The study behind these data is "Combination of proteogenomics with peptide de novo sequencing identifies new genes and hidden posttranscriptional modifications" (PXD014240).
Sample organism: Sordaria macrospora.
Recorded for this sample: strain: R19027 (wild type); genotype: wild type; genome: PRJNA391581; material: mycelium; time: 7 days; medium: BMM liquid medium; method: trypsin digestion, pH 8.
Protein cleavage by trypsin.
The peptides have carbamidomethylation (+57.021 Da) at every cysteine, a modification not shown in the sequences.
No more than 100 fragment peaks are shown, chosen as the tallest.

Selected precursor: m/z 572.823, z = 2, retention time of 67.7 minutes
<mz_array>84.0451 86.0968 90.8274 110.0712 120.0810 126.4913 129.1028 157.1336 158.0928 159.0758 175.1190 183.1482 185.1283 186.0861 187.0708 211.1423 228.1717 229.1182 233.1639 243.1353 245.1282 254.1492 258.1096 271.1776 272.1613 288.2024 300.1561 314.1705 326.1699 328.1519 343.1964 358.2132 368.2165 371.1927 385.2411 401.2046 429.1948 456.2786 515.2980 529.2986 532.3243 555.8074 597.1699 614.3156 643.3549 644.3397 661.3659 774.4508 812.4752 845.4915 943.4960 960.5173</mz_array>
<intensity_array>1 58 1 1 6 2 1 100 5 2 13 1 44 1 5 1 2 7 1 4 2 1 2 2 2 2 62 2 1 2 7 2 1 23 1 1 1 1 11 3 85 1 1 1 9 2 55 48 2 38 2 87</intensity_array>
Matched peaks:
175.1190,y1+ +R
288.2024,y2+ +L
532.3243,y4+ +PF
661.3659,y5+ +E
774.4508,y6+ +I
845.4915,y7+ +A
960.5173,y8+ +D
185.1283,b2+ +AL
300.1561,b3+ +D
371.1927,b4+ +A
158.0928,y1-NH3+
271.1776,y2-NH3+
515.2980,y4-NH3+
643.3549,y5-H2O+
644.3397,y5-NH3+
943.4960,y8-NH3+
157.1336,a2+
272.1613,a3+
343.1964,a4+
159.0758,int(DA-CO)
187.0708,int(DA)
229.1182,int(LD)
243.1353,int(IE)
245.1282,int(PF)
314.1705,int(AIE)
358.2132,int(PFL)
429.1948,int(DAIE)
84.0451,imm. E-H2O
86.0968,imm. L/I
120.0810,imm. F
Best hit: ALDAIEPFLR
Confidence: firm
Formula: C53H85N13O15; Calculated mass: 1143.6288 Da; Intensity explained: 95%; Bond coverage: 7 of 9; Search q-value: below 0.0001; From protein: Chitin synthase A (SMACR_01799, A0A8S9A0I3); Position in protein: 128-137; Organism: Sordaria macrospora; Measured neutral mass: 1143.631 Da